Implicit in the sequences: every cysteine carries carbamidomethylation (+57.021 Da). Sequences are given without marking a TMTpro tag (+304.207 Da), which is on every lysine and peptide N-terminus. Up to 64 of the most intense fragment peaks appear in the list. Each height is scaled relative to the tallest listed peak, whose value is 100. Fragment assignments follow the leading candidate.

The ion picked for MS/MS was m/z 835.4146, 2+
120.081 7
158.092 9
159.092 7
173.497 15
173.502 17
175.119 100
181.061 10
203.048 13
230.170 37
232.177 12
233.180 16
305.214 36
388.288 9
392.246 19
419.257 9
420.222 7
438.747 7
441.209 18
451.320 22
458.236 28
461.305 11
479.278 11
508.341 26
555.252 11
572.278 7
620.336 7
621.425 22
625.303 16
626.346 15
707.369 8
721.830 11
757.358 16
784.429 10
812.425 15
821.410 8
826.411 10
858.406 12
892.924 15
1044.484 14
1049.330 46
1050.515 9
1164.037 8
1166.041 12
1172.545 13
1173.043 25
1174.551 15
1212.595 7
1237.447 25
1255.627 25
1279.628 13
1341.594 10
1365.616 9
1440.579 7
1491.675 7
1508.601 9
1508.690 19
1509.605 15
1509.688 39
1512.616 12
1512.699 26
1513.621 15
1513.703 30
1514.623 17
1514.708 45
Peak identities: [(175.119, "y1"), (305.214, "cleaved tag"), (458.236, "y4"), (392.246, "b1"), (441.209, "y4-NH3"), (757.358, "y7"), (626.346, "b3"), (812.425, "b4"), (1044.484, "y9"), (858.406, "y8"), (555.252, "y5-NH3"), (479.278, "b2"), (826.411, "prec-H2O^2+"), (784.429, "a4"), (158.092, "y1-NH3"), (572.278, "y5"), (1212.595, "b8"), (120.081, "imm. F"), (159.092, "imm. W")]
Likeliest peptide: SSFWTGQNPADR [0.99]
Theoretical neutral mass: 1668.8181 Da
Mass error: -2.1 ppm
Backbone bonds with an ion: 8 of 11
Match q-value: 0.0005
Protein: ATP-binding cassette, subfamily A (ABC1), member 8a (Abca8a, D3ZCF8)
Protein's organism: Rattus norvegicus
Order not shown by the fragments: G6-Q7, P9-D11

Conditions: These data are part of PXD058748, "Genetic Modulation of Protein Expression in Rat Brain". Biological source: Rattus norvegicus. Recorded for this sample: material: whole brain. Protease used: trypsin. MS/MS on Orbitrap Fusion, fragmentation by HCD.